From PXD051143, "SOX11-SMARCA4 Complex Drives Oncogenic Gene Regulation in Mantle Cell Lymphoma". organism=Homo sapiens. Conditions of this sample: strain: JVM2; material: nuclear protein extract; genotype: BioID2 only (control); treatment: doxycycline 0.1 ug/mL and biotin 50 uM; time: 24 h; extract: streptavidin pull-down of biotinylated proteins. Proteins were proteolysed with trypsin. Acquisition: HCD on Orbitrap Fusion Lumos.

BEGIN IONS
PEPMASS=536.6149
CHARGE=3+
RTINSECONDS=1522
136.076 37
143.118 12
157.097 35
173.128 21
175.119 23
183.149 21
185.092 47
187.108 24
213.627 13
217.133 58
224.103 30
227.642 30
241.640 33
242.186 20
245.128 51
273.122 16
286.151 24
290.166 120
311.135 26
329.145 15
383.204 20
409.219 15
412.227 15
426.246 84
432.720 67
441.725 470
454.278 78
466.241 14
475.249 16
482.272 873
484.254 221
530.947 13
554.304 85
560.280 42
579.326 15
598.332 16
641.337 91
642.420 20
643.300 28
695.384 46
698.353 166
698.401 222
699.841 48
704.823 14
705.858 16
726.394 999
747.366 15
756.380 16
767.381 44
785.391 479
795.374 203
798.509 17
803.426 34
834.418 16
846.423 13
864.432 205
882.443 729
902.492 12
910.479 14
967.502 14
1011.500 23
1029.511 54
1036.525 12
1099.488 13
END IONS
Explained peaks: {"y1 +R": 175.119, "y4 +PGP": 426.246, "y4^2": 213.627, "y6 +AG": 554.304, "y7 +S": 641.337, "y8 +G": 698.353, "y9 +S": 785.391, "y10 +P": 882.443, "y10^2": 441.725, "y11 +F": 1029.511, "b2 +RE": 286.151, "b3 +P": 383.204, "b4 +V": 482.272, "b4^2": 241.640, "b5 +P": 579.326, "b5^2": 290.166, "b6 +F": 726.394, "b7^2 +P": 412.227, "b8 +S": 910.479, "b9 +G": 967.502, "b9^2": 484.254, "y4-17": 409.219, "y5-17": 466.241, "y9-18": 767.381, "y10-18": 864.432, "y10-18^2": 432.720, "y11-18": 1011.500, "b9-18^2": 475.249, "b10-18": 1036.525, "a4": 454.278, "a6": 698.401, "int(PS-28)": 157.097, "int(PS)": 185.092, "int(PF-28)": 217.133, "int(PF)": 245.128, "int(PSGS)": 329.145}
Peptide: REPVPFPSGSAGPGPR [99%]
Elemental formula: C71H110N22O21; Error: +0.8 ppm; Matched intensity: 87%; Cleavages seen: 11 of 15; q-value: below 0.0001; Taxon: Homo sapiens